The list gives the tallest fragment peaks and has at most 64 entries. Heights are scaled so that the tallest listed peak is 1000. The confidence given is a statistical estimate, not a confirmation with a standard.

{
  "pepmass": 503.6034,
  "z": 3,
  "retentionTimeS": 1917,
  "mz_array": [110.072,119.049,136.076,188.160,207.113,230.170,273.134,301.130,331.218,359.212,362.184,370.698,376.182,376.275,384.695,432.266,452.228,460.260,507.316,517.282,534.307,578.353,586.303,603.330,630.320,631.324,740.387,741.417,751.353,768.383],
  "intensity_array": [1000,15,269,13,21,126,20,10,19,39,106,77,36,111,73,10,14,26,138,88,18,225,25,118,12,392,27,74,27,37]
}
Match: (tmt)-ETGNHYAMK(tmt) (high, 99%)
Modified residues: a TMT 6/10/11-plex tag on the N-terminus and a TMT 6/10/11-plex tag on K9 | Explained intensity: 91% | Bond coverage: 8 of 8 | Organism: Oryctolagus cuniculus | Stretches of unproven order: none
Annotation: 376.275 (y1), 507.316 (y2), 578.353 (y3), 741.417 (y4), 359.212 (b1), 460.260 (b2), 517.282 (b3), 631.324 (b4), 768.383 (b5), 384.695 (b5^2), 751.353 (b5-NH3), 376.182 (b5-NH3^2), 331.218 (a1), 432.266 (a2), 603.330 (a4), 740.387 (a5), 273.134 (internal-HY-CO), 301.130 (internal-HY), 110.072 (imm. H), 136.076 (imm. Y), 230.170 (cleaved tag)

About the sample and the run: Sample organism: Oryctolagus cuniculus. Recorded for this sample: strain: New Zealand White; material: left ventricular myocardium; tmt channels: daunorubicin-treated and saline control, 3 animals each. Digestion of the proteins employed trypsin. Instrument: Q Exactive (fragmentation by HCD).